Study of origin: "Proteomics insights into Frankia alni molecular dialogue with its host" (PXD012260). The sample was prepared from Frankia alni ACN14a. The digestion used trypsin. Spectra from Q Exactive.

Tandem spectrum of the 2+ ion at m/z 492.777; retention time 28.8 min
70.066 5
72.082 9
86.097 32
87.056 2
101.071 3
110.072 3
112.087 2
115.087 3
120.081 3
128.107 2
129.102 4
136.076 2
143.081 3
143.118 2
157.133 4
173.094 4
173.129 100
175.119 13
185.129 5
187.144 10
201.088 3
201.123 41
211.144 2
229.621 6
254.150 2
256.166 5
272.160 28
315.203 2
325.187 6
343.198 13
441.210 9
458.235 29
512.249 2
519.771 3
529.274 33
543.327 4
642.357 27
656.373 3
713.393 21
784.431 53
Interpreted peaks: y1+ (175.119); y4+ (458.235); y5+ (529.274); y6+ (642.357); y7+ (713.393); y8+ (784.431); b2+ (201.123); b3+ (272.160); b4+ (343.198); y4-NH3+ (441.210); y5-NH3+ (512.249); b3-H2O+ (254.150); b4-H2O+ (325.187); a2+ (173.129); a4+ (315.203); int. AA-CO (115.087); int. AA (143.081); int. IA-CO (157.133); int. IA (185.129); int. IAA (256.166); imm. P (70.066); imm. L/I (86.097); imm. R-NH3 (112.087)
Possible identities:
1. SIAAIAPGER | 99%
Mods: none
Elemental formula: C42H73N13O14
Calculated monoisotopic mass: 983.5400 Da
Explained intensity: 87%
Backbone bonds with an ion: 6 of 9
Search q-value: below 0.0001
From protein: Quinone oxidoreductase (FRAAL1956, Q0RPC7)
Precursor neutral mass: 983.539 Da